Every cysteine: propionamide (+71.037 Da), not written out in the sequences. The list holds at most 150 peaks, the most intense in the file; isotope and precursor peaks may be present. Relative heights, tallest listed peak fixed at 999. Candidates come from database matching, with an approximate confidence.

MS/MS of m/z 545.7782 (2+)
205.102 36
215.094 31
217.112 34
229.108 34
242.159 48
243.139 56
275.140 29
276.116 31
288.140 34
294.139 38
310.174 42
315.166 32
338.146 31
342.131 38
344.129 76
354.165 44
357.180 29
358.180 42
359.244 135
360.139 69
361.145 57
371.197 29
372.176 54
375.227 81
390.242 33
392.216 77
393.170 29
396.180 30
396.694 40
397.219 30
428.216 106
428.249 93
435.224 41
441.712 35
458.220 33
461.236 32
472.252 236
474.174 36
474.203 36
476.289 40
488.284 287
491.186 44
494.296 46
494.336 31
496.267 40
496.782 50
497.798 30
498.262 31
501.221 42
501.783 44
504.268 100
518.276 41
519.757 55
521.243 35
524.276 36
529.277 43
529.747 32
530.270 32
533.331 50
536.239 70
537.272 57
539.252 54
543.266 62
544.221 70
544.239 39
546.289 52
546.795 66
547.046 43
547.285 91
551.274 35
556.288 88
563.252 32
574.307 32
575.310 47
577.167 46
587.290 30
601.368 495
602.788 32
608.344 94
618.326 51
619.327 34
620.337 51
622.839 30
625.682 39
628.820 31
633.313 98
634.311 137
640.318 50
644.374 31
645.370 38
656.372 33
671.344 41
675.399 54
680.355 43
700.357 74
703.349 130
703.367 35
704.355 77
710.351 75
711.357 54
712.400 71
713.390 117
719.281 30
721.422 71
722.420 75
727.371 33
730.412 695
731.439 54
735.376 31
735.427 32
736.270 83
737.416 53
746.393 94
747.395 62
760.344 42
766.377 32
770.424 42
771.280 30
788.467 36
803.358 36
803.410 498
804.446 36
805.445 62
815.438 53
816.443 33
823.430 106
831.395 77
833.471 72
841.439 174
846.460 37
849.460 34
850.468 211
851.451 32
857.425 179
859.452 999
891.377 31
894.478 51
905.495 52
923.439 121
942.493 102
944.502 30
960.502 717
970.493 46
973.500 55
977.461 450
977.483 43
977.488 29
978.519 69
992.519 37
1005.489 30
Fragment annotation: 288.140 b2+, 375.227 y3+, 504.268 y4+, 537.272 precursor-NH3++, 587.290 b5+, 633.313 y5+, 746.393 y6+, 747.395 y6+ isotope, 803.410 y7+, 977.461 y8+
Putative peptide: ICGLEEDLK, very likely
Modified residues: only the fixed ones
Precursor mass error: +3.9 ppm
Protein match: Rho-associated protein kinase 2 (ROCK2, O75116)
Location: 648-656
Precursor neutral mass: 1089.542 Da
Residues the ladder does not order: D7-K9

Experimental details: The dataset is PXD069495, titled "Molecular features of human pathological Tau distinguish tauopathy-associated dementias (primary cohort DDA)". The sample was taken from Homo sapiens. Experimental condition: material: cerebral cortex; clinical group: chronic traumatic encephalopathy; extract: sarkosyl-insoluble fraction. Proteins were digested with trypsin. The peptides were measured on timsTOF Pro.